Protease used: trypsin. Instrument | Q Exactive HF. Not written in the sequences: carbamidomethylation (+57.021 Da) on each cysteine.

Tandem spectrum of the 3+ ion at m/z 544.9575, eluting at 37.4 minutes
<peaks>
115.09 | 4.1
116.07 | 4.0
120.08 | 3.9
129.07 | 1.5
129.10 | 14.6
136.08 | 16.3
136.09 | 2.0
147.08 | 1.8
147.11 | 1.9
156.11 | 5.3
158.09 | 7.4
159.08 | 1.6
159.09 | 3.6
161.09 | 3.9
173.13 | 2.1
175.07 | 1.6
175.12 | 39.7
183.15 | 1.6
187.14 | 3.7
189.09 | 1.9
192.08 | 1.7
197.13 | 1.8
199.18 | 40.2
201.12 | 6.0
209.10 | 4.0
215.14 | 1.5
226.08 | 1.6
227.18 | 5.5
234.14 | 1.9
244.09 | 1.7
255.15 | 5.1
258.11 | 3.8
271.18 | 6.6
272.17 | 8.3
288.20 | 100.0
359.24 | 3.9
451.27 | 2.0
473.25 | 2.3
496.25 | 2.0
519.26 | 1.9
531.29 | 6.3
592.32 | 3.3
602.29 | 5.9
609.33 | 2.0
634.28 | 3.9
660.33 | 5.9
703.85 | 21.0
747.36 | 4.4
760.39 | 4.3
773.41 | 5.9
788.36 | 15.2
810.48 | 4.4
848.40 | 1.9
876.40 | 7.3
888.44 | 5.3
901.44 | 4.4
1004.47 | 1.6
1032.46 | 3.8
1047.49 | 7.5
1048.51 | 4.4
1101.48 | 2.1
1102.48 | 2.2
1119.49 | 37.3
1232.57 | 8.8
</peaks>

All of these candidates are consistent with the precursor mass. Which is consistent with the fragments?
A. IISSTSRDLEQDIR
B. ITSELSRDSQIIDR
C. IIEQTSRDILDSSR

Answer: A

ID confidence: very strong
Marked peaks: 147.08 is internal SS-28, 158.09 is y1-17, 161.09 is internal ST-28, 173.13 is internal IS-28, 175.07 is internal SS, 175.12 is y1, 189.09 is internal ST, 199.18 is a2, 201.12 is internal IS, 227.18 is b2, 244.09 is internal QD, 258.11 is internal EQ, 271.18 is y2-17, 288.20 is y2, 531.29 is y4, 660.33 is y5, 703.85 is y12^2, 760.39 is y13^2, 773.41 is y6, 888.44 is y7